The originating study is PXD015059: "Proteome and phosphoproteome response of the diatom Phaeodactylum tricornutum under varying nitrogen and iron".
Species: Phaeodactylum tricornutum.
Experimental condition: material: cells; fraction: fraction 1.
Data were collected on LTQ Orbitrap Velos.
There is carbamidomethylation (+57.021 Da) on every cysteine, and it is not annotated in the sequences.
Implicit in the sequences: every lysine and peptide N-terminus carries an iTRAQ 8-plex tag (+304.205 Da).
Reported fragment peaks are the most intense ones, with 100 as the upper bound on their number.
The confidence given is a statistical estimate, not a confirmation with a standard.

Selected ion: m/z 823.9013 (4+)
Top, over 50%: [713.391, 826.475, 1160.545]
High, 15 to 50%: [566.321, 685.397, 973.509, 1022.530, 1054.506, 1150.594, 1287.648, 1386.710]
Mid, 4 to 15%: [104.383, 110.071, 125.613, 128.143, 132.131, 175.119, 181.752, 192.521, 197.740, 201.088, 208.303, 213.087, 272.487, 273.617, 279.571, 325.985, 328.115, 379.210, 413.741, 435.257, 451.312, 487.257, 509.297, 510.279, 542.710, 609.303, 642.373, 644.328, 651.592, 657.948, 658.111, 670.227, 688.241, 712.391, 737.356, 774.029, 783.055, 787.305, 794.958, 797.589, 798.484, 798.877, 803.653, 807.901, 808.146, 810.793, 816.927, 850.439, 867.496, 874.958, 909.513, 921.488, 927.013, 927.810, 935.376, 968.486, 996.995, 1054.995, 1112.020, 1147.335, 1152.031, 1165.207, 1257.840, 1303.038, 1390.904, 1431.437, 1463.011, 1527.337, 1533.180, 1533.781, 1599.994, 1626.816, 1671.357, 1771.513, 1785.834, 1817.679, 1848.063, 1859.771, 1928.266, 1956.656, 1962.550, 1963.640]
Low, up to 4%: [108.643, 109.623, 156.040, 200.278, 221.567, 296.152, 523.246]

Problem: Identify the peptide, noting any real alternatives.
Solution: GFGFIM[Oxidation]PDDGSTDVFVHQTAIQTEGFR, probability 99%

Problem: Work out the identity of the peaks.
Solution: b4 at 713.391 | b5 at 826.475 | y21(2+) at 1160.545 | b3 at 566.321 | y11 at 1287.648 | y9 at 1022.530 | y10 at 1150.594 | b6 at 973.509 | a4 at 685.397 | y12 at 1386.710 | y19(2+) at 1054.506 | y21-NH3(2+) at 1152.031 | y13 at 1533.781 | y18(2+) at 996.995 | y20(2+) at 1112.020 | y6 at 737.356 | y8 at 921.488 | b2 at 509.297 | int(PDD) at 328.115 | b6-CH4SO at 909.513 | y11(2+) at 644.328 | y5 at 609.303 | y3 at 379.210 | int(PD) at 213.087 | a5 at 798.484 | y21(3+) at 774.029 | parent-CH4SO(4+) at 807.901 | y14(2+) at 816.927 | parent-CH4SO(4+)+i at 808.146 | y17(2+) at 968.486 | y19(2+)+i at 1054.995 | immonium H at 110.071 | y7 at 850.439 | y1 at 175.119 | y5-H2O(2+) at 296.152

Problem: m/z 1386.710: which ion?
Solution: It is y12 at m/z 1386.710: the last 12 residues (VHQTAIQTEGFR), charge 1+.

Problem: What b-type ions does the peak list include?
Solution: b2, b3, b4, b5 and b6.